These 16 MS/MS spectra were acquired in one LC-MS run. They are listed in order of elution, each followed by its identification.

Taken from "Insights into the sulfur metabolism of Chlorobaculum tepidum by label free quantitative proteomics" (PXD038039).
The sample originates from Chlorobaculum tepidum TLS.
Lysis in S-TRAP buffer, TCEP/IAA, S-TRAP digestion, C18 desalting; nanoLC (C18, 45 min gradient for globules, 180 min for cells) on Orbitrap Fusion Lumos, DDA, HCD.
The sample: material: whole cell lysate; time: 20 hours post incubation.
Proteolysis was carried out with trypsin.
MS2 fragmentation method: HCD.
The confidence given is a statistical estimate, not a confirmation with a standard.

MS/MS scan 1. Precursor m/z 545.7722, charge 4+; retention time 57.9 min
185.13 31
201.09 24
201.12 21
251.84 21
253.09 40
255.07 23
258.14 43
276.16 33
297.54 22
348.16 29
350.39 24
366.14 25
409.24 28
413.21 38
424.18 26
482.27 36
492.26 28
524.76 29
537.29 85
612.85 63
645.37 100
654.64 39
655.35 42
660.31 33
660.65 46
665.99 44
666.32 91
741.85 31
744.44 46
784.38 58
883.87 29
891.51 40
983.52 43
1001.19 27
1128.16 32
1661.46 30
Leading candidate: AIDHM(ox)QEDLKAKEELHEK, probability 90%
Protein match: Transcriptional regulator (CT1571, Q8KC55)
Position in protein: 208-225
Residues the ladder does not order: A1-I2, D3-D8, L9-K10, A11-K12, E14-L15, E17-K18
Marked peaks: {"185.13": "b2", "258.14": "y2-H2O", "276.16": "y2", "413.21": "y3", "492.26": "y8++", "612.85": "y10++", "655.35": "y5", "665.99": "y16+++", "666.32": "y16+++ 13C", "784.38": "y6", "983.52": "y8"}

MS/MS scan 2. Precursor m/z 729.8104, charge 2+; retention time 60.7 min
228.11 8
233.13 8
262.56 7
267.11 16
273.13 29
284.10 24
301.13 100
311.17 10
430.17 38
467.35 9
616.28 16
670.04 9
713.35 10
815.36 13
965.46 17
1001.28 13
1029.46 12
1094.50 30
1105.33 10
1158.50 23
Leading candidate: YHEVDSSEM(ox)AFK, probability 90%
Protein match: Elongation factor G (fusA-1, Q8KAG9)
Position in protein: 579-590
Residues the ladder does not order: Y1-H2, V4-D5, S6-K12
Marked peaks: {"267.11": "int HE", "273.13": "a2", "301.13": "b2", "430.17": "b3", "815.36": "y7", "965.46": "y9-CH4SO", "1029.46": "y9", "1094.50": "y10-CH4SO", "1158.50": "y10"}

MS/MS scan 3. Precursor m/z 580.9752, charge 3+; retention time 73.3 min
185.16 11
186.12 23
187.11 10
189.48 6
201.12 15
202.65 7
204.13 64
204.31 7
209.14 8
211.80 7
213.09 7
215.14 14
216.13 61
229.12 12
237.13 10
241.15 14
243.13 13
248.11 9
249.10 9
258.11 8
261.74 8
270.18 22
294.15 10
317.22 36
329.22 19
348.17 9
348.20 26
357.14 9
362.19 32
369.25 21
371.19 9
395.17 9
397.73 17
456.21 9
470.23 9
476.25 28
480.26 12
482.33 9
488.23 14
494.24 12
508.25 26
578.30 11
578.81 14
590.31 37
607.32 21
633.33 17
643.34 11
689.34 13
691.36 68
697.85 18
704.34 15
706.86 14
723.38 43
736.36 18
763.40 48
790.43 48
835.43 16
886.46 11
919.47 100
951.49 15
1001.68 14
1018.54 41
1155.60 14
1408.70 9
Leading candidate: SKIEQHVEVTGSELGK, probability 99%
Protein match: Glutamate synthase [NADPH] large chain (gltB, Q8KFC6)
Position in protein: 1464-1479
Residues the ladder does not order: S1-K2, E4-Q5, G11-E13, G15-K16
Marked peaks: {"186.12": "y2-H2O", "187.11": "y2-NH3", "201.12": "int VT", "204.13": "y2", "209.14": "int HV-CO", "215.14": "int IE-CO", "216.13": "b2", "229.12": "int VE", "237.13": "int HV", "243.13": "int IE", "258.11": "int EQ", "317.22": "y3", "329.22": "b3", "362.19": "b6++", "371.19": "int IEQ", "395.17": "int EQH", "476.25": "b8++", "494.24": "int EQHV", "508.25": "int IEQH", "578.30": "y11++", "578.81": "y11++ 13C", "590.31": "y6", "633.33": "y12-H2O++", "691.36": "y7", "697.85": "y13-H2O++", "704.34": "b13-NH3++", "706.86": "y13++", "723.38": "b6", "763.40": "y14++", "790.43": "y8", "919.47": "y9", "951.49": "b8", "1018.54": "y10", "1155.60": "y11"}

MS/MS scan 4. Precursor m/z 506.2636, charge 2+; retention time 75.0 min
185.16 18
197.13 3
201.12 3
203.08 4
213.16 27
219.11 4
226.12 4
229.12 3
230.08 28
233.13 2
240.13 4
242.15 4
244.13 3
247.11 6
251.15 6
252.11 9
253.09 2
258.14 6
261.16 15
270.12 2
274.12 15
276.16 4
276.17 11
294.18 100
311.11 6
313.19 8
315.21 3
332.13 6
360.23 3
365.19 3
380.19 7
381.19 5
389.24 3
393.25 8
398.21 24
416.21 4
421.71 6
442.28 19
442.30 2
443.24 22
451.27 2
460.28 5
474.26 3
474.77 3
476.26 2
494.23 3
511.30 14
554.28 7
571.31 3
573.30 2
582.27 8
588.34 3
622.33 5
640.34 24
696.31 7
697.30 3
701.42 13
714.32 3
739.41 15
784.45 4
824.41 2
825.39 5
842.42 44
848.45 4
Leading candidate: YM(ox)LQAIEK, probability 90%
Protein match: Rubredoxin:oxygen oxidoreductase, putative (CT2285, Q8KA83)
Position in protein: 204-211
Residues the ladder does not order: E7-K8
Marked peaks: {"247.11": "b2-CH4SO", "258.14": "y2-H2O", "276.16": "y2", "311.11": "b2", "389.24": "y3", "416.21": "y7-NH3++", "460.28": "y4", "474.26": "precursor-CH4SO++", "474.77": "precursor-CH4SO++ 13C", "571.31": "y5-NH3", "588.34": "y5", "701.42": "y6", "784.45": "y7-CH4SO", "848.45": "y7"}

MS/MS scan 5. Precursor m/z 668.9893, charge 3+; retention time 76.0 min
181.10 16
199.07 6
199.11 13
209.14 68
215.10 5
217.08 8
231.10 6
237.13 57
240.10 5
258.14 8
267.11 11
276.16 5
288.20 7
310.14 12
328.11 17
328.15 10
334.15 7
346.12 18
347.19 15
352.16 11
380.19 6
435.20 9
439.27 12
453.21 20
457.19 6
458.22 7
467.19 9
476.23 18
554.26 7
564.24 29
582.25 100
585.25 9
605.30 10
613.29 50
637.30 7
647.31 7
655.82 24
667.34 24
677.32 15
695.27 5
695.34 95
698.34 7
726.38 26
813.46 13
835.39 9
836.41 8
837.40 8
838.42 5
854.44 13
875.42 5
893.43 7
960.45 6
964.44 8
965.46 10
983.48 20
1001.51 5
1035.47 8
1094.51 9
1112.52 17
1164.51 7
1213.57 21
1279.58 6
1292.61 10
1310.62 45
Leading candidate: HVDTEIPTEEQIHEAEK, probability 99%
Protein match: UPF0324 membrane protein CT0845 (CT0845, Q8KE45)
Position in protein: 3-19
Residues the ladder does not order: H1-V2, E16-K17
Marked peaks: {"181.10": "int PT-H2O", "199.07": "int DT-H2O", "199.11": "int PT", "209.14": "a2", "215.10": "int VD", "217.08": "int DT", "231.10": "int TE", "237.13": "b2", "258.14": "y2-H2O", "267.11": "int HE", "276.16": "y2", "310.14": "int PTE-H2O", "328.11": "int DTE-H2O", "328.15": "int PTE", "334.15": "b3-H2O", "346.12": "int DTE", "347.19": "y3", "352.16": "b3", "380.19": "int IHE", "435.20": "b4-H2O", "453.21": "b4", "457.19": "int PTEE", "458.22": "y4-H2O", "467.19": "int HEAE", "476.23": "y4", "554.26": "a5", "564.24": "b5-H2O", "582.25": "b5", "585.25": "int PTEEQ", "613.29": "y5", "655.82": "y11++", "667.34": "a6", "677.32": "b6-H2O", "695.34": "b6", "698.34": "int PTEEQI", "726.38": "y6", "837.40": "y7-NH3", "854.44": "y7", "875.42": "b8-H2O", "893.43": "b8", "965.46": "y8-H2O", "983.48": "y8", "1094.51": "y9-H2O", "1112.52": "y9", "1213.57": "y10", "1279.58": "b11", "1292.61": "y11-H2O", "1310.62": "y11"}

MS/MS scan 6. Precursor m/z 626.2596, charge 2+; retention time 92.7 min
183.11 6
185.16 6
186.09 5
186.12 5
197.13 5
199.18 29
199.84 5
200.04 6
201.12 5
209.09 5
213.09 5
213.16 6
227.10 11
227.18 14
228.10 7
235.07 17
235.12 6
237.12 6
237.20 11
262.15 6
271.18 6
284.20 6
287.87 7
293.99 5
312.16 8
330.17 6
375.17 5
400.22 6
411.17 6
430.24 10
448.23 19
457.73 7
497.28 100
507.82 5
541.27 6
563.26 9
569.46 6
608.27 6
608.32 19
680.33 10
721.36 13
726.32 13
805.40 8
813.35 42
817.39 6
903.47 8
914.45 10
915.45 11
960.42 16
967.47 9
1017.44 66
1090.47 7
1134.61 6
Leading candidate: SM(ox)GFSYDWSR, probability 99%
Protein match: Leucine--tRNA ligase (leuS, Q8KBY2)
Position in protein: 113-122
Residues the ladder does not order: S1-M2, S9-R10
Marked peaks: {"228.10": "b3-CH4SO", "235.07": "b2", "262.15": "y2", "375.17": "b4-CH4SO", "448.23": "y3", "563.26": "y4", "726.32": "y5", "813.35": "y6", "960.42": "y7", "1017.44": "y8"}

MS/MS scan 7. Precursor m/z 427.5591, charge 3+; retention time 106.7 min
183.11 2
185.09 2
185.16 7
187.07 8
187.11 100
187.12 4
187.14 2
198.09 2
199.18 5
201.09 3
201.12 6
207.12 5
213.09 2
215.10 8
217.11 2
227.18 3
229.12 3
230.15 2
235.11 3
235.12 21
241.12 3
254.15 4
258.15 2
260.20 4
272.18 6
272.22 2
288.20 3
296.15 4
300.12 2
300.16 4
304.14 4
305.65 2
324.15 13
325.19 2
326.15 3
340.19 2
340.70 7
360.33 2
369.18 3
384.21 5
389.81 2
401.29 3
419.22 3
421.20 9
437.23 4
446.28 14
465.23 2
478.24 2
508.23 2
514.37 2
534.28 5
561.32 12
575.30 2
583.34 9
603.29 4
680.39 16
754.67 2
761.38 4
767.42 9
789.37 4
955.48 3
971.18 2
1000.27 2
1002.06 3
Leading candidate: DVEGLSPHWIK, probability 99%
Protein match: Methylenetetrahydrofolate dehydrogenase (mtd, Q8KEH0)
Position in protein: 109-119
Residues the ladder does not order: D1-V2, E3-L5, I10-K11
Marked peaks: {"183.11": "int LS-H2O", "185.09": "int SP", "187.07": "int EG", "187.11": "a2", "201.12": "int LS", "207.12": "int PH-CO", "215.10": "b2", "229.12": "int VE", "235.12": "int PH", "258.15": "int GLS", "260.20": "y2", "296.15": "int HW-CO", "300.16": "int EGL", "324.15": "int HW", "340.70": "y5++", "384.21": "y6++", "421.20": "int PHW", "437.23": "int HWI", "446.28": "y3", "508.23": "int SPHW", "534.28": "int PHWI", "583.34": "y4", "680.39": "y5", "767.42": "y6"}

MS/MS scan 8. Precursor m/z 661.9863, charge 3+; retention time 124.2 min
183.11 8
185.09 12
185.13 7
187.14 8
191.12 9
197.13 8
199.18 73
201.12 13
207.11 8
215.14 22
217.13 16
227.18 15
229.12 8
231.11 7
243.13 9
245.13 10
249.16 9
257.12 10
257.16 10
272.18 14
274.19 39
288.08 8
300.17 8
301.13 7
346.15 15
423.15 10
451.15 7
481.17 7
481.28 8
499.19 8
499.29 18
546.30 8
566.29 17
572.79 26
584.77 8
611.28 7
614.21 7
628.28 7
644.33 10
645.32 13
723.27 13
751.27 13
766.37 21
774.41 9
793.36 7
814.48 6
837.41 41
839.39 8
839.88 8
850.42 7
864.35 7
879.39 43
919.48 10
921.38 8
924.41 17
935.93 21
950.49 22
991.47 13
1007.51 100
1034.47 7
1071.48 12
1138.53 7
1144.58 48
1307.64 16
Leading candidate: LLGDDYYHGLAAEYEVR, probability 99%
Protein match: Aminotransferase (aspC-2, Q8KCN2)
Position in protein: 281-297
Residues the ladder does not order: G3-D4, D5-Y6, A12-E13, Y14-E15, V16-R17
Marked peaks: {"185.13": "int LA", "199.18": "a2", "201.12": "int EV-CO", "227.18": "b2", "229.12": "int EV", "257.16": "y2-NH3", "274.19": "y2", "288.08": "int GDD", "301.13": "int YH", "451.15": "int GDDY", "566.29": "y4", "572.79": "y10++", "766.37": "y6", "793.36": "y13++", "837.41": "y7", "879.39": "y15++", "935.93": "y16++", "950.49": "y8", "1007.51": "y9", "1034.47": "b9", "1144.58": "y10", "1307.64": "y11"}

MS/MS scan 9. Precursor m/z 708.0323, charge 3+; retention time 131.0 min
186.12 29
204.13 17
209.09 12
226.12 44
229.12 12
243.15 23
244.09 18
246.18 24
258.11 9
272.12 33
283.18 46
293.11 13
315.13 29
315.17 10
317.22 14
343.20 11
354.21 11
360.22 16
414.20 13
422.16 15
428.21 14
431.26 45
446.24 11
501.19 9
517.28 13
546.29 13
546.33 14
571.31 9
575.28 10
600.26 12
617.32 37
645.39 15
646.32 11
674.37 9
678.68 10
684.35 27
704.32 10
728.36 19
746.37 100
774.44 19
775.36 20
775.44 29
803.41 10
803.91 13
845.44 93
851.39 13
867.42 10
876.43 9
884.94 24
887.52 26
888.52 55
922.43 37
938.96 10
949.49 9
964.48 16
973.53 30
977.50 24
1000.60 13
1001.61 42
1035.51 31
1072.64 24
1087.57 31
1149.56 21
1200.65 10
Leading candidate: APGKYEEFLNKVEADANVK, probability 99%
Protein match: Heterodisulfide reductase, subunit A (hdrA-1, Q8KE26)
Position in protein: 292-310
Residues the ladder does not order: V18-K19
Marked peaks: {"186.12": "int GK", "226.12": "b3", "229.12": "int VE", "243.15": "int NK", "246.18": "y2", "258.11": "int ADA", "283.18": "int PGK", "293.11": "int YE", "343.20": "y3-NH3", "354.21": "b4", "360.22": "y3", "422.16": "int YEE", "431.26": "y4", "446.24": "int PGKY", "517.28": "b5", "546.29": "y5", "575.28": "b10++", "617.32": "y6", "646.32": "b6", "674.37": "y12++", "684.35": "y18+++", "704.32": "int PGKYEE", "728.36": "y7-H2O", "746.37": "y7", "775.36": "b7", "803.41": "y14++", "803.91": "y14++ 13C", "845.44": "y8", "876.43": "y15-NH3++", "884.94": "y15++", "922.43": "b8", "938.96": "b17++", "973.53": "y9", "977.50": "y17++", "1035.51": "b9", "1087.57": "y10", "1149.56": "b10", "1200.65": "y11"}

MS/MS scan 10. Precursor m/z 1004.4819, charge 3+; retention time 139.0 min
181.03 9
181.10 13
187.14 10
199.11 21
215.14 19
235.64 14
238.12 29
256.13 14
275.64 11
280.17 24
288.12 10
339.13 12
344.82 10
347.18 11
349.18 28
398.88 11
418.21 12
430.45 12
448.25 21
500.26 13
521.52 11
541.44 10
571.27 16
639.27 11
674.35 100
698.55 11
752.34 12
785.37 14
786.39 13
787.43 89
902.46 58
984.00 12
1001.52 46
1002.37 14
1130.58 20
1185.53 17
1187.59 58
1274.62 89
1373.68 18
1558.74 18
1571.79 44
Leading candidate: TADFSSEASFAAPSAPTVSGEVDLPEVSSR, probability 90%
Protein match: DNA mismatch repair protein MutL (mutL, Q8KAX3)
Position in protein: 327-356
Residues the ladder does not order: T1-D3, F4-A15, P16-T17, P25-E26, S28-R30
Marked peaks: {"181.10": "int PT-H2O", "199.11": "int PT", "238.12": "int APS-H2O", "256.13": "int APS", "288.12": "b3", "349.18": "y3", "448.25": "y4", "571.27": "int PTVSGE", "674.35": "y6", "786.39": "y15++", "787.43": "y7", "902.46": "y8", "1001.52": "y9", "1130.58": "y10", "1187.59": "y11", "1274.62": "y12", "1373.68": "y13", "1571.79": "y15"}

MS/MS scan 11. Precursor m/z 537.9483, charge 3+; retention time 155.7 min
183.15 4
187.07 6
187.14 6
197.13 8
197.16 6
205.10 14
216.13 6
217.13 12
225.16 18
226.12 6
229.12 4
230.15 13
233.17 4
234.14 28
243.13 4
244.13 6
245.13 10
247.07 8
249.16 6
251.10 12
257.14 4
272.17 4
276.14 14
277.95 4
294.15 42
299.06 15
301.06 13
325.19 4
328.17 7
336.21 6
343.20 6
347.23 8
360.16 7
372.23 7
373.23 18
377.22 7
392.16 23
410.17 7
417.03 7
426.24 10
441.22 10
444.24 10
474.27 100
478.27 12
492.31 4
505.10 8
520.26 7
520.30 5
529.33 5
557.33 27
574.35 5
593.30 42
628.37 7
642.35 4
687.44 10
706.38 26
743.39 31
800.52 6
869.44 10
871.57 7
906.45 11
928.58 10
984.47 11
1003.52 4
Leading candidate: KDVTIADYLDMISK, probability 99%
Protein match: Isoprenyl synthetase (CT0256, Q8KFR6)
Position in protein: 164-177
Residues the ladder does not order: K1-D2, S13-K14
Marked peaks: {"216.13": "a2", "226.12": "b2-H2O", "234.14": "y2", "244.13": "b2", "325.19": "b3-H2O", "343.20": "b3", "347.23": "y3", "360.16": "int LDM", "426.24": "b4-H2O", "444.24": "b4", "478.27": "y4", "529.33": "a5", "557.33": "b5", "593.30": "y5", "628.37": "b6", "706.38": "y6", "743.39": "b7", "869.44": "y7", "906.45": "b8", "984.47": "y8"}
Apparently also in the isolation window: FGALIQSVLK (2+, m/z 538.33): b2 205.10, b3 276.14, y5 574.35, y6 687.44, y7 800.52, y9 928.58

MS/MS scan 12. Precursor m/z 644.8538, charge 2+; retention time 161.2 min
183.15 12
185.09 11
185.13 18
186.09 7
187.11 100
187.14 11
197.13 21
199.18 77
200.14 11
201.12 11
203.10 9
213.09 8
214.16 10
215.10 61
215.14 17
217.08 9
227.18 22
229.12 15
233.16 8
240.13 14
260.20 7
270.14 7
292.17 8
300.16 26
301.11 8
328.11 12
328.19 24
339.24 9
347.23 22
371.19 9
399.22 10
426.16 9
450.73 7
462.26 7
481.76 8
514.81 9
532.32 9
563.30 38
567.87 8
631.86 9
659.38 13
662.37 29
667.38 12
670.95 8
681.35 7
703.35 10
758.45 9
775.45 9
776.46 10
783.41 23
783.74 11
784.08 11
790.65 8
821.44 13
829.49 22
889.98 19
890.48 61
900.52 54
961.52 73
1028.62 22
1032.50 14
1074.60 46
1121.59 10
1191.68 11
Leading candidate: DVLADLVTDSLK, probability 99%
Protein match: BchE/P-methylase family protein (CT0072, Q8KG96)
Position in protein: 147-158
Residues the ladder does not order: D1-V2, L11-K12
Marked peaks: {"185.13": "int LA", "187.11": "a2", "201.12": "int VT", "215.10": "b2", "217.08": "int TD", "229.12": "int DL", "260.20": "y2", "300.16": "int LAD", "328.19": "b3", "347.23": "y3", "399.22": "b4", "462.26": "y4", "563.30": "y5", "662.37": "y6", "775.45": "y7", "890.48": "y8", "961.52": "y9", "1074.60": "y10"}

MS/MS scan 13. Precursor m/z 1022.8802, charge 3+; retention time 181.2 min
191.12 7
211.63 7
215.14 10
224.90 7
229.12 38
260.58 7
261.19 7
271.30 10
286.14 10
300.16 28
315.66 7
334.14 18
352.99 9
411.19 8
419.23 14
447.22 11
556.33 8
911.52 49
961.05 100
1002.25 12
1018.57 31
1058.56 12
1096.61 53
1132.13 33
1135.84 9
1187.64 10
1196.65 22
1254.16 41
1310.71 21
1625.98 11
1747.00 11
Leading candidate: IDAFIDEAGVDVPGINLLRPIPGTGVFDR, probability 90%
Protein match: Bche/P-methylase family protein (CT1502, Q8KCC1)
Position in protein: 309-337
Residues the ladder does not order: I1-D2, G9-V10, P13-R19, P20-R29
Marked peaks: {"229.12": "b2", "300.16": "b3", "334.14": "int DAF", "419.23": "a4", "447.22": "b4", "911.52": "y17++", "961.05": "y18++", "1018.57": "y19++", "1058.56": "y10", "1096.61": "y21++", "1132.13": "y22++", "1187.64": "y23-H2O++", "1196.65": "y23++", "1254.16": "y24++", "1310.71": "y25++"}

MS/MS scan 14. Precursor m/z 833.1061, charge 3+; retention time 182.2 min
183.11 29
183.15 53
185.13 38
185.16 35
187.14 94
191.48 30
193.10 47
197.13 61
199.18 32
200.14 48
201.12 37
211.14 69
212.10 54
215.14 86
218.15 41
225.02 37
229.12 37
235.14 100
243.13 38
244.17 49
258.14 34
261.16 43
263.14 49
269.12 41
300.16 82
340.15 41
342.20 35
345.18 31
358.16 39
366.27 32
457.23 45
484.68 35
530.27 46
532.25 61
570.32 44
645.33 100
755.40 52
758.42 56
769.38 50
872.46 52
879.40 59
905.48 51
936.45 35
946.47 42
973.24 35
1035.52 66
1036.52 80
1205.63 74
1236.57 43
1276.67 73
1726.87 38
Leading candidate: ELDVLPTGGGTPLASALLTGWETAK, probability 90%
Protein match: Magnesium-chelatase 67 kDa subunit (bchD, Q93SW0)
Position in protein: 495-519
Residues the ladder does not order: E1-L2, P6-L17, L18-T23, A24-K25
Marked peaks: {"200.14": "y2-H2O", "201.12": "y2-NH3", "215.14": "a2", "218.15": "y2", "243.13": "b2", "340.15": "b3-H2O", "358.16": "b3", "457.23": "b4", "570.32": "b5", "905.48": "y8"}

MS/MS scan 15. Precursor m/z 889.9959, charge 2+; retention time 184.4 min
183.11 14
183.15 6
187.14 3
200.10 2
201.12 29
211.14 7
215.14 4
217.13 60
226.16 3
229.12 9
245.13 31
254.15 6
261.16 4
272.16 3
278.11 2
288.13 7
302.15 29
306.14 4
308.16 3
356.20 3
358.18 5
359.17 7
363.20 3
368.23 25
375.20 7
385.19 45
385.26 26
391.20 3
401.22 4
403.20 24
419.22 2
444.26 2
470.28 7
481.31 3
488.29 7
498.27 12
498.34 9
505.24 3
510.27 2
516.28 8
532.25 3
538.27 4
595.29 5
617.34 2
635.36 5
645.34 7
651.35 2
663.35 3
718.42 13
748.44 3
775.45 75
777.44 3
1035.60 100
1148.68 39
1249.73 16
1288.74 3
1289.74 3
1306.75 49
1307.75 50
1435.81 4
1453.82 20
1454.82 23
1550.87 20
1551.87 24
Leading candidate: EVPFGTIFLGGYLPIR, probability 99%
Protein match: 4-hydroxy-3-methylbut-2-en-1-yl diphosphate synthase (flavodoxin) (ispG, Q8KG23)
Position in protein: 80-95
Residues the ladder does not order: E1-V2, F8-L9, G11-Y12, P14-R16
Marked peaks: {"183.15": "int LP-CO", "187.14": "int TI-CO", "201.12": "a2", "211.14": "int LP", "215.14": "int TI", "217.13": "int PF-CO", "229.12": "b2", "245.13": "int PF", "254.15": "int GTI-H2O", "261.16": "int IF", "272.16": "int GTI", "278.11": "int GGY", "288.13": "int FGT-H2O", "302.15": "int PFG", "306.14": "int FGT", "308.16": "b3-H2O", "368.23": "y3-NH3", "375.20": "int FLGG", "385.26": "y3", "391.20": "int LGGY", "401.22": "int VPFG", "403.20": "int PFGT", "481.31": "y4-NH3", "498.34": "y4", "516.28": "int PFGTI", "663.35": "int PFGTIF", "718.42": "y6", "775.45": "y7", "1035.60": "y9", "1148.68": "y10", "1249.73": "y11", "1288.74": "y12-H2O", "1289.74": "y12-NH3", "1306.75": "y12", "1307.75": "y12 13C", "1435.81": "y13-H2O", "1453.82": "y13", "1454.82": "y13 13C", "1550.87": "y14", "1551.87": "y14 13C"}

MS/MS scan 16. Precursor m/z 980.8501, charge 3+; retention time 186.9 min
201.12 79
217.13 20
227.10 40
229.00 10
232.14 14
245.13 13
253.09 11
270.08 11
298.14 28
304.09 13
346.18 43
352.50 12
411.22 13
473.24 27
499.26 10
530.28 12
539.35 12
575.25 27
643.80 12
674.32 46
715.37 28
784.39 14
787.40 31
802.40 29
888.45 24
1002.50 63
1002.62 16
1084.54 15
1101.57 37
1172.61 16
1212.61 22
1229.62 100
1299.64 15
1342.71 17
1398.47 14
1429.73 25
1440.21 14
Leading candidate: TVVPFLDELSPEALSIGAVNTIVNDNGR, probability 90%
Protein match: Shikimate dehydrogenase (NADP(+)) (aroE, Q8KBH8)
Position in protein: 74-101
Residues the ladder does not order: T1-V2, V3-S10, P11-L14, A18-V19, N24-D25, G27-R28
Marked peaks: {"201.12": "b2", "217.13": "int PF-CO", "227.10": "int PE", "232.14": "y2", "245.13": "int PF", "298.14": "int PEA", "346.18": "y3", "411.22": "int PEAL", "473.24": "int PFLD", "575.25": "y5", "674.32": "y6", "715.37": "y14++", "787.40": "y7", "888.45": "y8", "1002.50": "y9", "1084.54": "y10-NH3", "1101.57": "b10", "1172.61": "y11", "1229.62": "y12", "1342.71": "y13", "1429.73": "y14"}